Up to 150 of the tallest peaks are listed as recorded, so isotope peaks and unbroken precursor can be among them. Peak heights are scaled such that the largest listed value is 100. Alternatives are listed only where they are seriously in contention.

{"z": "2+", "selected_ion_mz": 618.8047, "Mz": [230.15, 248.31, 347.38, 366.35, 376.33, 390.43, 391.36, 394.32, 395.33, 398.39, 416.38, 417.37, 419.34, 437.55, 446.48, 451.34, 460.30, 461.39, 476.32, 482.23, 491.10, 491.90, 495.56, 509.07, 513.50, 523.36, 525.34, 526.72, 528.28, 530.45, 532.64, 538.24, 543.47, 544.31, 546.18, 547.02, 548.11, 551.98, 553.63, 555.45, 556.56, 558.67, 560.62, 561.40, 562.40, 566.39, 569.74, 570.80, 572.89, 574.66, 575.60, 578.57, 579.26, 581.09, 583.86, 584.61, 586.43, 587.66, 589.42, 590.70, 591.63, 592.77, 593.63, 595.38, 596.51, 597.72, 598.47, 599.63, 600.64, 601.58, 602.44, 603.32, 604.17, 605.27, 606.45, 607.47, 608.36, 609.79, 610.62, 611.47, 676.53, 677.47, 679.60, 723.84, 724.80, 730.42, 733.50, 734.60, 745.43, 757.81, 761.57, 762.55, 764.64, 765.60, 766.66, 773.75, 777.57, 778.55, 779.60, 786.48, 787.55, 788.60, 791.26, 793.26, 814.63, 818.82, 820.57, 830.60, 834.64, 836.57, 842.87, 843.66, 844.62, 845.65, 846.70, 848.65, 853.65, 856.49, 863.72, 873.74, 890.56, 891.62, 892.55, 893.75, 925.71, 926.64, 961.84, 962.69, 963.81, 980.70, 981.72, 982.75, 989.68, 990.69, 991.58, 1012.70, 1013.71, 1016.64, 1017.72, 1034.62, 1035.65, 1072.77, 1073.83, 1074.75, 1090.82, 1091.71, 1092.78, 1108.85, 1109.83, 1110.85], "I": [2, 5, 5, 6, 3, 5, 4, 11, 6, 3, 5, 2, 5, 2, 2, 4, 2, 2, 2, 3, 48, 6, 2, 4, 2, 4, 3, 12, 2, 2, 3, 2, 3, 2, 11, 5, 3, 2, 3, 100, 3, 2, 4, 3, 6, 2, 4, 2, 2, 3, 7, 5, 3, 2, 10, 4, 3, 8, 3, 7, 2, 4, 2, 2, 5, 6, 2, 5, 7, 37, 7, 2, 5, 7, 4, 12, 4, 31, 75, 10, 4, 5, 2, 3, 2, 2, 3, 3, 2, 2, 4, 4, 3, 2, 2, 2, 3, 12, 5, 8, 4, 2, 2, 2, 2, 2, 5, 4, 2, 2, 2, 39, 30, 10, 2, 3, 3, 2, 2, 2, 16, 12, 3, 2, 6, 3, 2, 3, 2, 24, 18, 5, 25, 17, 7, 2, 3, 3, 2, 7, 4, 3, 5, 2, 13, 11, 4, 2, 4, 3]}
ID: GAGAHGYFEVTK (prob. 99%)
Modified residues: none
Precursor error: +1.1 ppm
Intensity explained: 30%
Bonds covered: 7 of 11
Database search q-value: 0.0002
Observed mass: 1235.595 Da
Order taken from the database: G1-G3, Y7-F8, T11-K12
Peak identities: y2 248.31, y3 347.38, a5 366.35, b5-H2O 376.33, b5 394.32, b6 451.34, y8++ 491.10, y9++ 526.72, b11++ or y10-H2O++ 546.18, precursor-H2O++ 609.79, b8 761.57, y6 786.48, y6 13C 787.55, y7 843.66, b9 890.56, y8-H2O 962.69, y8-H2O 13C 963.81, y8 980.70, y8 13C 981.72, b10 989.68, b10 13C 990.69, b11 or y10-H2O 1090.82

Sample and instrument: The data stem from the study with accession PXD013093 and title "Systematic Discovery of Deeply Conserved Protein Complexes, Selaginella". Sample from Selaginella moellendorffii. Experimental condition: run type: fraction series; material: green tissue; extract: native protein extract, size exclusion chromatography; fraction: SEC fraction 20. The peptides come from proteins digested with trypsin. Acquired on Orbitrap Fusion Lumos. Fragment m/z values are accurate only to about 0.5.